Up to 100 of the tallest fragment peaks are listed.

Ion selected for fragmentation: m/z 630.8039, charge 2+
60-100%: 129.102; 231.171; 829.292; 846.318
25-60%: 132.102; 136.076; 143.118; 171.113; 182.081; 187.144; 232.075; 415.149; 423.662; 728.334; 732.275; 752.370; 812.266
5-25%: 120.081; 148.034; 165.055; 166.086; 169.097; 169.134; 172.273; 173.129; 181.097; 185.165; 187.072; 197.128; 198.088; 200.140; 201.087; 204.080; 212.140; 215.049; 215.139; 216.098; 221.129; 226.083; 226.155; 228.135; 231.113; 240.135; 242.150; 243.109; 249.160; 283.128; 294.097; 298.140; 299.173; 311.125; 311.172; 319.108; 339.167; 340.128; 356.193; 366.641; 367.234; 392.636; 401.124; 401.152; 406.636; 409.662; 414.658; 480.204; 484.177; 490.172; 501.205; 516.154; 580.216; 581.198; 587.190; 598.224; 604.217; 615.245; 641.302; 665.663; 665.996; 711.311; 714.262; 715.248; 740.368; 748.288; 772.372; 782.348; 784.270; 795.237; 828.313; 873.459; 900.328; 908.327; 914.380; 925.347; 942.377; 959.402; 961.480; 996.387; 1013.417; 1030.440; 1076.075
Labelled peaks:
- 132.102: y1
- 204.080: a2
- 231.171: y2
- 232.075: b2
- 299.173: internal-NLA
- 319.108: b3
- 356.193: internal-QNL
- 490.172: b5
- 587.190: b6-NH3
- 604.217: b6
- 714.262: b7-H2O
- 715.248: b7-NH3
- 732.275: b7
- 828.313: b8-H2O
- 829.292: b8-NH3
- 846.318: b8
- 942.377: b9-NH3
- 959.402: b9
- 1013.417: b10-NH3
- 1030.440: b10
Peptide matches:
* AC(+57.02)SGNNQNLAVL, secure
PTMs: carbamidomethylation on C2 | Monoisotopic mass: 1259.5928 Da | Precursor error: +0.3 ppm | Matched intensity: 31% | Cleavages seen: 9 of 11 | Source protein: C-type lectin domain-containing protein (clec-209, G5EBG4) | Location: 46-57 | Species: Caenorhabditis elegans | Measured neutral mass: 1259.593 Da | Cleavage: one end was not made by the enzyme | Order taken from the database: A1-C2, G4-N5

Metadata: The sample originates from Caenorhabditis elegans. Conditions of this sample: strain: syp-4::ha(ie29); gfp::cosa-1(meIs8); genotype: HA-tagged SYP-4, GFP-tagged COSA-1; material: meiotic nuclei from germline; time: young adult (48 hours after L1); medium: peptone-enriched nematode growth medium with E. coli OP50; treatment: bait: anti-HA antibody (SYP-4::HA); extract: anti-HA immunoprecipitation, in-gel digestion. Cleaved with chymotrypsin.